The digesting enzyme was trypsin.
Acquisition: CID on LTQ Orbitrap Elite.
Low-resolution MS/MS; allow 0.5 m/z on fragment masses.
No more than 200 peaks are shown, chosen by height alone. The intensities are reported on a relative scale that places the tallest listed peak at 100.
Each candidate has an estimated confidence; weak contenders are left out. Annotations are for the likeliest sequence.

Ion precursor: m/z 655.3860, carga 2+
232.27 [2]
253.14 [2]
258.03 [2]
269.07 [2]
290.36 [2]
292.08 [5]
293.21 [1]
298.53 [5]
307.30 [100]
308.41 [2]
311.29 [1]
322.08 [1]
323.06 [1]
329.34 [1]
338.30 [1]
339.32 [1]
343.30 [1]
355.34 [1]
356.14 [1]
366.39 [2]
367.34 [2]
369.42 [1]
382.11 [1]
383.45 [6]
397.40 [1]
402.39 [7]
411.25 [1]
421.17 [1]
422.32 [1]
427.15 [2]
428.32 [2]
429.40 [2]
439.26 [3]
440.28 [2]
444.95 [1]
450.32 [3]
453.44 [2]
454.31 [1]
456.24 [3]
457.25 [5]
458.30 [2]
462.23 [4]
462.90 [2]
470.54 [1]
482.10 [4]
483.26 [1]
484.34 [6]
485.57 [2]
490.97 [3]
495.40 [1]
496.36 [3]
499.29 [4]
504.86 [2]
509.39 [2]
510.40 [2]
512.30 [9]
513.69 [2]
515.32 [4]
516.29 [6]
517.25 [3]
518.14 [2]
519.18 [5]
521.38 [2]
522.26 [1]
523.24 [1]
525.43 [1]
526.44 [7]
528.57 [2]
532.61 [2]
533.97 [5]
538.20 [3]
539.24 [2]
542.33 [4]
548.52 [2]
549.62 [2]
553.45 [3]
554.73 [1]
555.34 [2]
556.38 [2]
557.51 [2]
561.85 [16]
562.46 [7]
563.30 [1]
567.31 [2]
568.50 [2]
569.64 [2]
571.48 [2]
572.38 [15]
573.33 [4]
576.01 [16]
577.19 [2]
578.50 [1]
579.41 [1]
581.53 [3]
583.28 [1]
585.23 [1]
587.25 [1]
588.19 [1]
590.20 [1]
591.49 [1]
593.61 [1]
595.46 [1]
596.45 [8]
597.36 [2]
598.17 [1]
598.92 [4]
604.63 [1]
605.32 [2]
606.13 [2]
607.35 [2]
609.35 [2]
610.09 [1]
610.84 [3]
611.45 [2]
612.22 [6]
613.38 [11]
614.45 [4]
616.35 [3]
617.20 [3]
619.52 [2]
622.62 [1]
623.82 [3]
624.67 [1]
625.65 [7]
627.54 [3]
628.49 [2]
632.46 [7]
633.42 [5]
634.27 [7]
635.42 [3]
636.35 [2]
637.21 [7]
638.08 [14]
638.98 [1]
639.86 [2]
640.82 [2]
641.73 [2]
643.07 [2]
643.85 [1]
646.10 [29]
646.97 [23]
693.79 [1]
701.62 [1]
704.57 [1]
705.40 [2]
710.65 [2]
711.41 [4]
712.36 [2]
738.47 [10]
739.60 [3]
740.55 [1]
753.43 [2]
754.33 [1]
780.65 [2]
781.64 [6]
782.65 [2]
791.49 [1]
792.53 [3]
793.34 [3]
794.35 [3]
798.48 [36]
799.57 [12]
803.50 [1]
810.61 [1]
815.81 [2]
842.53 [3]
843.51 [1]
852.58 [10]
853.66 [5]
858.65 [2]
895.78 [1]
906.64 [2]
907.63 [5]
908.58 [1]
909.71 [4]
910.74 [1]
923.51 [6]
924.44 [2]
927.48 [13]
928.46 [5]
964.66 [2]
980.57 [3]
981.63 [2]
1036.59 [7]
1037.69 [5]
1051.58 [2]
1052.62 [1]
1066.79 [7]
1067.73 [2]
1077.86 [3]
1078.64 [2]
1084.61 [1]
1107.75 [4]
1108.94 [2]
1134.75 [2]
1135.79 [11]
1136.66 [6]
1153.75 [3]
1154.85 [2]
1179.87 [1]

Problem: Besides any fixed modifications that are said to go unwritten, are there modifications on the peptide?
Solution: Nope.

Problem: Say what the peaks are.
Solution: 458.30 y4+ | 572.38 y5+ | 798.48 y7+ | 927.48 y8+ | 512.30 b4+ | 738.47 b6+ | 852.58 b7+ | 923.51 b8+ | 1036.59 b9+ | 1135.79 b10+ | 555.34 y5-NH3+ | 484.34 a4+ | 573.33 y5+ M+1 | 739.60 b6+ M+1 | 799.57 y7+ M+1 | 853.66 b7+ M+1 | 924.44 b8+ M+1 | 928.46 y8+ M+1 | 1037.69 b9+ M+1 | 1136.66 b10+ M+1

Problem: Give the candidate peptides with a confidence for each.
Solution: ILREPENALVR
ID confidence: very strong

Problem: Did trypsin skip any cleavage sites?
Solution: Cleavage was missed after R3, for a total of 1.

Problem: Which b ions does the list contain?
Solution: b4, b6, b7, b8, b9 and b10.